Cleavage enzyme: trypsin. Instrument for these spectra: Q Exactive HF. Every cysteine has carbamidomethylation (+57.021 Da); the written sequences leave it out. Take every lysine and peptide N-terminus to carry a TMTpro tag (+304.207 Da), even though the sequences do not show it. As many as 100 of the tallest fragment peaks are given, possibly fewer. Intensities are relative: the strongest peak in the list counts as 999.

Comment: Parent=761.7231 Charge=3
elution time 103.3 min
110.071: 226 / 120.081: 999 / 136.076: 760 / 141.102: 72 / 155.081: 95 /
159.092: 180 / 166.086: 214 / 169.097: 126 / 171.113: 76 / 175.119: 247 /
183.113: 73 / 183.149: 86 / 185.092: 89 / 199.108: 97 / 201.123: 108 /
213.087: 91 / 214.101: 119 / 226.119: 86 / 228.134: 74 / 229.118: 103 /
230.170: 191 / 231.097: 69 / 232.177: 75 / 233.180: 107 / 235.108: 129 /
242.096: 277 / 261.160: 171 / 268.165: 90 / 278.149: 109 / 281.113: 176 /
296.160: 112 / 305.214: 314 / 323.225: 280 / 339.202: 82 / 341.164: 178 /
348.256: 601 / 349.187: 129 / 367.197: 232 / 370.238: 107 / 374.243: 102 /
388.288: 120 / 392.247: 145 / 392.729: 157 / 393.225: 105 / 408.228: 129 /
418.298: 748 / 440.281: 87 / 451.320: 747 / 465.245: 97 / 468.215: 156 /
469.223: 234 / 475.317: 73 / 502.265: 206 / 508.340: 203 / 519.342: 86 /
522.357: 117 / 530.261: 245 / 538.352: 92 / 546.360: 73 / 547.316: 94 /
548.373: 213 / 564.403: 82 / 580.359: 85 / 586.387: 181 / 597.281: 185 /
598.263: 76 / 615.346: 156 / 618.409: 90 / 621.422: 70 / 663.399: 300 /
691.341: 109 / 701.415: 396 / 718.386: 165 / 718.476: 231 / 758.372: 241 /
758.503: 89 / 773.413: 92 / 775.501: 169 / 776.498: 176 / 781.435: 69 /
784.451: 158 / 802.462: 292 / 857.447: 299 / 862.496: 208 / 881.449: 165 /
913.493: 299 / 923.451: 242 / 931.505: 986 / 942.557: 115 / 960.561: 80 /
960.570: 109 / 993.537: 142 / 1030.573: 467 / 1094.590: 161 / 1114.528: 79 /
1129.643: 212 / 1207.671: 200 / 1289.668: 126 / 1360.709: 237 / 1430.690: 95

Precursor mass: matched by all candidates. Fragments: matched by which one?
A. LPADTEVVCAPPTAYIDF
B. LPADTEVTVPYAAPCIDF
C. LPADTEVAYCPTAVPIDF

A, sequence LPADTEVVCAPPTAYIDF. In terms of matched b and y ions, the counts are 12 for A, 8 for B and 8 for C.

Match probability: 0.99
Assignments:
166.086  y1
281.113  y2
923.451  y8
418.298  b1
586.387  b3
701.415  b4
802.462  b5
931.505  b6
1030.573  b7
1129.643  b8
1289.668  b9
1360.709  b10
784.451  b5-H2O
913.493  b6-H2O
278.149  int PPT-H2O
296.160  int PPT
367.197  int APPT
530.261  int PPTAY
120.081  immonium F
136.076  immonium Y
305.214  whole tag